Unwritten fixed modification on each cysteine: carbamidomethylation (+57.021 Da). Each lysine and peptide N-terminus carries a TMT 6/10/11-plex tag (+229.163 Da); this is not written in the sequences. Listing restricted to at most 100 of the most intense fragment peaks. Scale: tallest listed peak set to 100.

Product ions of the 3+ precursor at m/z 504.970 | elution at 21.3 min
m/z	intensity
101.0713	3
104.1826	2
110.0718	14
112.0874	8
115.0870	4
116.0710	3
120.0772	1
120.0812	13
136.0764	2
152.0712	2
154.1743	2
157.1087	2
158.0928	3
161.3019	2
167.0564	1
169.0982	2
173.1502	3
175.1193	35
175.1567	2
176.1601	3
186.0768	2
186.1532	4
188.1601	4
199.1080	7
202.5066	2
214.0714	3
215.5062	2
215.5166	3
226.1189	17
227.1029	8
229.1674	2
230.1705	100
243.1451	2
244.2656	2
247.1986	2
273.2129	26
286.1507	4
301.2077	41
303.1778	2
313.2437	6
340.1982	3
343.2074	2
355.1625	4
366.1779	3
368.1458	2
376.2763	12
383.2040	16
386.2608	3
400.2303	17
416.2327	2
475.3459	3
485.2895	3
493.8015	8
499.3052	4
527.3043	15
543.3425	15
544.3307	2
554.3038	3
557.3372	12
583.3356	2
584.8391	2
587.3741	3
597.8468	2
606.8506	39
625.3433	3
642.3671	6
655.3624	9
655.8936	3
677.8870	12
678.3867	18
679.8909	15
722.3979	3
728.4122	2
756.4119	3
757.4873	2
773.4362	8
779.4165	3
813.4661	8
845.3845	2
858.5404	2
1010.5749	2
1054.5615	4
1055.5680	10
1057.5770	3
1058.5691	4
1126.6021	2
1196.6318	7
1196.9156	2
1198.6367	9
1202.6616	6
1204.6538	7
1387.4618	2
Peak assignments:
* 101.07 = immonium Q
* 112.09 = immonium R-NH3
* 157.11 = y1-H2O
* 158.09 = y1-NH3
* 175.12 = y1
* 230.17 = whole tag
* 273.21 = a1
* 286.15 = y2-NH3
* 301.21 = b1
* 303.18 = y2
* 355.16 = PEQ internal
* 383.20 = y3-NH3
* 400.23 = y3
* 485.29 = y6-NH3++
* 493.80 = y6++
* 499.31 = a3
* 527.30 = b3
* 557.34 = b6++
* 587.37 = QTK internal
* 597.85 = y8-H2O++
* 606.85 = y8++
* 655.36 = b4
* 728.41 = a5
* 756.41 = b5
* 757.49 = y4
* 813.47 = PEQTK internal
* 858.54 = y5
Match: APEQTKPQR
Certainty: 99%
Other candidates: none
Monoisotopic mass: 1511.8826 Da; Cleavages seen: 7 of 8; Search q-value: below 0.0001; From protein: Polyadenylate-binding protein-interacting protein 1 (Paip1, Q8VE62); Precursor neutral mass: 1511.888 Da; Stretches of unproven order: P2-E3

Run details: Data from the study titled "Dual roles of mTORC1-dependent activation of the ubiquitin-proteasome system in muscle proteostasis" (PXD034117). Species sampled: Mus musculus. Sample details: material: skeletal muscle. Cleaved with trypsin. The peptides were measured on Q Exactive HF.